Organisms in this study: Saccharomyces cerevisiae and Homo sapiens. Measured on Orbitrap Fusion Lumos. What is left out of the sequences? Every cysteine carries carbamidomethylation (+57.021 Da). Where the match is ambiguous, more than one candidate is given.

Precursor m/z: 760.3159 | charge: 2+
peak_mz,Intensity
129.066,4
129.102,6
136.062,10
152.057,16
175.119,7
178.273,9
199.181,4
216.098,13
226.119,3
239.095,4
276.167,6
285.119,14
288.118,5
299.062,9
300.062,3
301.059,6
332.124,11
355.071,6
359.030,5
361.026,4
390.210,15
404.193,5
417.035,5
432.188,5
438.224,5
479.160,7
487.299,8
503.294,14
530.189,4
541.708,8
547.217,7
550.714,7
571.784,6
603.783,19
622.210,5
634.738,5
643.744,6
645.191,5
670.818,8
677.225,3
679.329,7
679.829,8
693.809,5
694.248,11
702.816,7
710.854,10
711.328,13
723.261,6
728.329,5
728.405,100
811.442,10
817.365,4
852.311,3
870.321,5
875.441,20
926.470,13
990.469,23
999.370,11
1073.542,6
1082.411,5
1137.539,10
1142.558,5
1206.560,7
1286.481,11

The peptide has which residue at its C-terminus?
Arginine [R].

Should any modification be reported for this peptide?
Yes, record phosphorylation on S3 and oxidation on M6.

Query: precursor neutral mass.
Neutral mass = 2 × (m/z − 1.00728) = 1518.617 Da.

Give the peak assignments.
{"175.119": "y_1", "276.167": "y_2", "390.210": "y_3", "503.294": "y_4", "728.405": "y_6", "875.441": "y_7", "438.224": "y_7²⁺", "990.469": "y_8", "1137.539": "y_9", "216.098": "b_2", "645.191": "b_5", "811.442": "y_7-CH4SO", "926.470": "y_8-CH4SO", "1073.542": "y_9-CH4SO", "1206.560": "y_10-H3PO4", "603.783": "y_10-H3PO4²⁺", "285.119": "b_3-H3PO4", "432.188": "b_4-H3PO4", "547.217": "b_5-H3PO4", "694.248": "b_6-H3PO4", "711.328": "parent-H3PO4²⁺", "226.119": "internal-PQ"}

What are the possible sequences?
TNS(+79.97)FDM(+15.99)PQLNTR
Confidence: 0.99